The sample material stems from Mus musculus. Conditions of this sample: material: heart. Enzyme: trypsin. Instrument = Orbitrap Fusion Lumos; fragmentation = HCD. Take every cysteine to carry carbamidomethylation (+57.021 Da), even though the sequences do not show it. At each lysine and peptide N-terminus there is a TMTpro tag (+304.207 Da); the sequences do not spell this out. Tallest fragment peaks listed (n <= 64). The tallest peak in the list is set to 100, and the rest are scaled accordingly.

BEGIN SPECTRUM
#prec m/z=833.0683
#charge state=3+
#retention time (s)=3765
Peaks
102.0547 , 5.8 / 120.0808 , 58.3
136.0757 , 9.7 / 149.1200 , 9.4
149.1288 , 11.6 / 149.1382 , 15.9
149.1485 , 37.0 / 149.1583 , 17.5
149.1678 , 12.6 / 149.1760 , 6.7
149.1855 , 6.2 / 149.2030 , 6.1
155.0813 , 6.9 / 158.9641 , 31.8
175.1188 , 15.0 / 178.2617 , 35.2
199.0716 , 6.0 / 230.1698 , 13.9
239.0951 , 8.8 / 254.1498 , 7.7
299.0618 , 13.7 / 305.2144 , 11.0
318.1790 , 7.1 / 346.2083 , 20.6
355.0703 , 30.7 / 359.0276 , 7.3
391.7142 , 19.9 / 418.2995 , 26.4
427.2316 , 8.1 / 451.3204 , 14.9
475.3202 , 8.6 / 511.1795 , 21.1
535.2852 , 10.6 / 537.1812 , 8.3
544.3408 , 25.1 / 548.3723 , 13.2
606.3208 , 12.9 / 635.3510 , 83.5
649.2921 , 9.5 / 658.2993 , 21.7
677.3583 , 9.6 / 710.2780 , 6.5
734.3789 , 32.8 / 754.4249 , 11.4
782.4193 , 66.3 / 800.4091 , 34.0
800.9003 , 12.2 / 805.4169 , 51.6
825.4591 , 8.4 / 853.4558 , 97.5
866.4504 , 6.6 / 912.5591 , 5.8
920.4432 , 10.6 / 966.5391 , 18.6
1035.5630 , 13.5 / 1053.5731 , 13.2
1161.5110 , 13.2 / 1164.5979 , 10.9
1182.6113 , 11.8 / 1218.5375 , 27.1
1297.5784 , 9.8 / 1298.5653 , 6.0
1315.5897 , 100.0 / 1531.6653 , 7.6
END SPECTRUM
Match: IGCFALSEPGN(-17.03)GSDAGAASTTAR (70%)
Fragment ions: y15+ 1315.5897, b5+ 853.4558, b3+ 635.3510, b4+ 782.4193, immonium F 120.0808, y9+ 805.4169, y8+ 734.3789, y14+ 1218.5375, b1+ 418.2995, y15++ 658.2993, int(PGN(-17.03)GSD) 511.1795, b6+ 966.5391, y1+ 175.1188, b7-H2O+ 1035.5630, b7+ 1053.5731, y13+ 1161.5110, y6+ 606.3208, b8+ 1182.6113, a4+ 754.4249, cleaved tag 305.2144, b8-H2O+ 1164.5979, y5+ 535.2852, y10+ 920.4432, y15-H2O+ 1297.5784, y7+ 677.3583, y15-H2O++ 649.2921, b2+ 475.3202, a5+ 825.4591, y17+ 1531.6653, int(PG) 155.0813, y15-NH3+ 1298.5653, immonium E 102.0547